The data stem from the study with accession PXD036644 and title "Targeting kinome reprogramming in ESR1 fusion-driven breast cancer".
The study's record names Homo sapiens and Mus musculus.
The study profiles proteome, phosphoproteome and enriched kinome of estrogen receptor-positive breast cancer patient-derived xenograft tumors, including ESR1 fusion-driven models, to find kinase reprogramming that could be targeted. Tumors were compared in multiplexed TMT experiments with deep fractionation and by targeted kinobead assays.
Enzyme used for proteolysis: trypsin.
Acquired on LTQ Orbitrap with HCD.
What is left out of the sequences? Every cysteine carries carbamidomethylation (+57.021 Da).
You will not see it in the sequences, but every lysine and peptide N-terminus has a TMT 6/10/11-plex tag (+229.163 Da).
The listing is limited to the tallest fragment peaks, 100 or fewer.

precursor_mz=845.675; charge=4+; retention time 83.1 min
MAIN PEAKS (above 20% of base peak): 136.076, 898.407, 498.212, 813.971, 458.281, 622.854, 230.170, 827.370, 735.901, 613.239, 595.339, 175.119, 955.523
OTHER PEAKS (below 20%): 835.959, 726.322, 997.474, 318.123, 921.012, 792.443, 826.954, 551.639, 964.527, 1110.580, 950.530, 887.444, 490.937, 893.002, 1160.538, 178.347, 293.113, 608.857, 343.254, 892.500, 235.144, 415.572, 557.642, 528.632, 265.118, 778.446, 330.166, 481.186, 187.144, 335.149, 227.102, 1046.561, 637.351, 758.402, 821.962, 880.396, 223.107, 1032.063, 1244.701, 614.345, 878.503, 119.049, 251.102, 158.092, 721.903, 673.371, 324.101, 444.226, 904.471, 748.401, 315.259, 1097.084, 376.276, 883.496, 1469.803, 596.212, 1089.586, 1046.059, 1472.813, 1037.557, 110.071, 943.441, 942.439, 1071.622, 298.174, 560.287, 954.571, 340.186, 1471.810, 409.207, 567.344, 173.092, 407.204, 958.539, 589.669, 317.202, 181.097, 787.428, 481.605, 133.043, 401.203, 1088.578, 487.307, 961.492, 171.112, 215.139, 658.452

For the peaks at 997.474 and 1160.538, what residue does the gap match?
The residue mass of tyrosine (Y) is 163.063, which matches the gap of 163.064.

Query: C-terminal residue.
R = arginine.

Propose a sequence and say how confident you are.
LDHYEKPELSLGSYEYVATLDYCR (prob. 99%)

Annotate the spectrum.
mz,ion
110.071,immonium H
133.043,immonium C(cam)
136.076,immonium Y
158.092,y1-NH3
171.112,internal LG
173.092,internal AT
175.119,y1
187.144,internal TL-CO
215.139,internal TL
223.107,internal SY-CO
227.102,internal PE
230.170,intact tag
251.102,internal SY
265.118,internal YE-CO
293.113,internal YE
298.174,b3++
315.259,a1
318.123,y2-NH3
324.101,internal YC
330.166,internal ELS
335.149,y2
340.186,internal PEL
343.254,b1
401.203,internal ATLD
415.572,b6+++
444.226,b5++
458.281,b2
481.186,y3-NH3
487.307,internal EK
490.937,b8+++
498.212,y3
528.632,b9+++
557.642,b10+++
567.344,a3
595.339,b3
596.212,y4-NH3
613.239,y4
614.345,b12+++
622.854,b6++
726.322,y5
735.901,b8++
758.402,b4
787.428,internal HYEK
792.443,b9++
826.954,b10-H2O++
827.370,y6
835.959,b10++
880.396,y7-H2O
883.496,b11-H2O++
887.444,b5
892.500,b11++
893.002,b11++ iso1
898.407,y7
921.012,b12++
955.523,b13-H2O++
961.492,b21+++
964.527,b13++
997.474,y8
1046.059,b14++
1046.561,b14++ iso1
1110.580,b15++
1160.538,y9
1244.701,b6

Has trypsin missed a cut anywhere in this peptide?
There are none.

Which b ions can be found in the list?
b1, b2, b3, b4, b5, b6, b8, b9, b10, b11, b12, b13, b14, b15 and b21.

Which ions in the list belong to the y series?
y1, y2, y3, y4, y5, y6, y7, y8 and y9.